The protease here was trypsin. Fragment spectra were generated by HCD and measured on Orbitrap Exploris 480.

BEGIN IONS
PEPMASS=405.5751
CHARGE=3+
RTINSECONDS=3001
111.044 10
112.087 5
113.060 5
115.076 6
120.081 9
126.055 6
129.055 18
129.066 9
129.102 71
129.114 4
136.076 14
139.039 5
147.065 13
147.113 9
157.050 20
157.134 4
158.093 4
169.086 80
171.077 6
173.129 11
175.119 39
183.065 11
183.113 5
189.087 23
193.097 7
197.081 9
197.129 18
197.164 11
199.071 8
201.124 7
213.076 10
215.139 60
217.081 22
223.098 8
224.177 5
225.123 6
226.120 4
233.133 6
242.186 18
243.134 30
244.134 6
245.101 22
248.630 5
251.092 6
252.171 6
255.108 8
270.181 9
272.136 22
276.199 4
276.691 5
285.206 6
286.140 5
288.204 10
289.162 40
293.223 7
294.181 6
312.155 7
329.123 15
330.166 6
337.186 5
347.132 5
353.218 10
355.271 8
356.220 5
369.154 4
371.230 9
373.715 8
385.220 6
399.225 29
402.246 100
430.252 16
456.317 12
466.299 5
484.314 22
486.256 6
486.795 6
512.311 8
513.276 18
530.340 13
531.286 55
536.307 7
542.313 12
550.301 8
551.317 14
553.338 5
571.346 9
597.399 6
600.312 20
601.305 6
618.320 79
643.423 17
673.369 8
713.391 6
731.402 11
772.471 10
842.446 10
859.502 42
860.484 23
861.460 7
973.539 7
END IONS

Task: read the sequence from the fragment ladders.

The precursor ion at m/z 405.5751 carries charge 3+, so its neutral mass is 1213.703 Da.

y series, reading in from the C-terminus, initial value water plus a proton (19.018):
y1 175.119: +156.101 = R
y2 289.162: +114.043 = N
y3 402.246: +113.084 = L/I
y4 531.286: +129.040 = E
y5 618.320: +87.034 = S
y6 731.402: +113.082 = L/I
y8 973.539: +242.137 = a gap that could be E + L/I, or K + N
Last y ion to MH+: 241.17 = a gap that could be K + L/I

With a proton (1.007) as the starting point, the b ladder from the N-terminus reads:
b2 242.186: +241.179 = a gap that could be K + L/I
b3 355.271: +113.085 = L/I
b4 484.314: +129.043 = E
b5 597.399: +113.085 = L/I

These steps get as far as [241.179 Da]LELSELNR, leaving the gaps open. Read L as L or I.

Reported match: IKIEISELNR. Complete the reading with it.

241.179 Da is IK, whose residues add up to 241.179.
Total: 1213.703 Da calculated, 1213.703 Da from the precursor.

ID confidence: 0.99
Ions assigned: Imm-R-NH3 at 112.087 | Imm-R at 129.114 | y(1)-NH3 at 158.093 | y(1) at 175.119 | b(2)-H2O at 224.177 | b(2) at 242.186 | y(2)-NH3 at 272.136 | y(2) at 289.162 | internal-EIS-H2O at 312.155 | internal-EIS at 330.166 | internal-KIE-H2O at 353.218 | b(3) at 355.271 | internal-IEI at 356.220 | internal-KIE at 371.230 | y(3)-NH3 at 385.220 | y(3) at 402.246 | a(4) at 456.317 | b(4)-H2O at 466.299 | b(4) at 484.314 | y(4)-H2O at 513.276 | y(4) at 531.286 | y(9)-H2O^2 at 542.313 | y(9)^2 at 551.317 | b(5) at 597.399 | y(5)-H2O at 600.312 | y(5) at 618.320 | y(6)-H2O at 713.391 | y(6) at 731.402 | y(8) at 973.539